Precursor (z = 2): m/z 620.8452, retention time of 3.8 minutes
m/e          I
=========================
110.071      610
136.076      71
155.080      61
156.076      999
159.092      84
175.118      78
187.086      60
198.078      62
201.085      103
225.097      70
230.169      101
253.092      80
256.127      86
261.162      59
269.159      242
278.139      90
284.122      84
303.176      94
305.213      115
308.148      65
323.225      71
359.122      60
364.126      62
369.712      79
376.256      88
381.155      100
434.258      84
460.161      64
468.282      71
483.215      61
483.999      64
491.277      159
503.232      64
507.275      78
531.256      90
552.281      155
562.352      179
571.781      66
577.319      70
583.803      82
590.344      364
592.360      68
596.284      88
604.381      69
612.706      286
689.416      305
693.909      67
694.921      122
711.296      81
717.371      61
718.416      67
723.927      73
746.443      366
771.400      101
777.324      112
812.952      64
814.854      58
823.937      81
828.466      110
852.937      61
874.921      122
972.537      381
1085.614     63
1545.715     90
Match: (tmtpro)-EGVVGPELH
Probability correct: 0.99
Next best: none in contention
Molecular formula: C49[13C]7H90N12[15N]2O17 | Calculated mass: 1239.6784 Da | Precursor mass error: -2.0 ppm | Bonds covered: 7 of 8 | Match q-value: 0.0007 | Protein: Plectin (PLEC, Q15149) | Residues: 2893-2901 | Termini: one end was not made by the enzyme | Residues whose order the peaks leave open: P6-E7
Peak annotations: 156.076 y1 +H; 269.159 y2 +L; 552.281 y5 +GPE; 434.258 b1 +(tmtpro)-E; 491.277 b2 +G; 590.344 b3 +V; 689.416 b4 +V; 746.443 b5 +G; 972.537 b7 +PE; 1085.614 b8 +L; 562.352 a3; 155.080 int GP; 284.122 int GPE; 110.071 imm(H); 305.213 whole tag

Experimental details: Species: Homo sapiens. Conditions of this sample: run type: fraction series; material: spinal cord tissue; extract: high-pH reversed-phase peptide fraction; fraction: 43. The protease used was trypsin. Acquisition details: instrument Orbitrap Astral, fragmentation HCD.